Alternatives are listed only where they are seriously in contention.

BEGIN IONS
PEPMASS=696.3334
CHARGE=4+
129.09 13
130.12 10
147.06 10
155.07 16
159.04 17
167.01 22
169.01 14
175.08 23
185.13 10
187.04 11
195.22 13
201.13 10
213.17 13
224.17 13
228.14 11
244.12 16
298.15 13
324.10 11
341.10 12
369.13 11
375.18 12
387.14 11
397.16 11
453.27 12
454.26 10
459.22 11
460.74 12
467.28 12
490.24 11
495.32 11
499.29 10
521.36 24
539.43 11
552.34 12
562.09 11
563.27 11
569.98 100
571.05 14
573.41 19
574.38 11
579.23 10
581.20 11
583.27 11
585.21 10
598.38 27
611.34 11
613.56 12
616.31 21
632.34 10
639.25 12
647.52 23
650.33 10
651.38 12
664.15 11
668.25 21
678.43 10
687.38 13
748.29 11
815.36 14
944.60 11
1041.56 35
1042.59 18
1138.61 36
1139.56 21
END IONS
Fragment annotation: no ion series assigned
Top hit: no peptide assigned

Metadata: Derived from Mus musculus. Tandem mass spectra were obtained on Orbitrap Fusion Lumos. Low-resolution MS/MS; allow 0.5 m/z on fragment masses.